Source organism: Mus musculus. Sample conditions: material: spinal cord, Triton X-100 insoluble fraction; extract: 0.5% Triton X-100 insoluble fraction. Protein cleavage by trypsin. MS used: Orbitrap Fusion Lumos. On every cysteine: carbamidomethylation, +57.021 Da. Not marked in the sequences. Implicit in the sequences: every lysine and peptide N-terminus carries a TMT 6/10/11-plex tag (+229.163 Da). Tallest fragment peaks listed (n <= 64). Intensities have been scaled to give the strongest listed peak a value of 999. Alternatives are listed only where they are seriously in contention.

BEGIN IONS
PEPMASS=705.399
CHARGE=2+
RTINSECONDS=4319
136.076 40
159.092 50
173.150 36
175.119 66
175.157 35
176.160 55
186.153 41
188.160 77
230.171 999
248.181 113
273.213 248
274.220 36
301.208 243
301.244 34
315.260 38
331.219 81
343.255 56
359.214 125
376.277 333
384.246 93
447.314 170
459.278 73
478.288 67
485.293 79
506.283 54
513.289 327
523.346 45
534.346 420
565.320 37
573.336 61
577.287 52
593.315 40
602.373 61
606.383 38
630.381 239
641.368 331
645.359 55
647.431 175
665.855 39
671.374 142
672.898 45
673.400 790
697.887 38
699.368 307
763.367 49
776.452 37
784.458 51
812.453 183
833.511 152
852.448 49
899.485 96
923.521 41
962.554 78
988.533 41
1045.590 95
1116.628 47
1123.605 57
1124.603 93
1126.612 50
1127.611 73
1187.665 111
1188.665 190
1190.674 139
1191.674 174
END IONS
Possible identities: {"AM[Oxidation]EWISAK": "99%"}
Mods: oxidation on M2
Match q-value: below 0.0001
Protein: ATP-dependent 6-phosphofructokinase, platelet type (Pfkp, Q9WUA3)
Location: 692-699
Assignments: 159.092 imm(W), 230.171 cleaved tag, 273.213 a1, 301.208 b1, 376.277 y1, 384.246 b2-CH4SO, 447.314 y2, 513.289 b3-CH4SO, 534.346 y3, 577.287 b3, 647.431 y4, 673.400 prec-CH4SO 2+, 699.368 b4-CH4SO, 763.367 b4, 812.453 b5-CH4SO, 833.511 y5, 899.485 b6-CH4SO, 962.554 y6, 1045.590 y7-CH4SO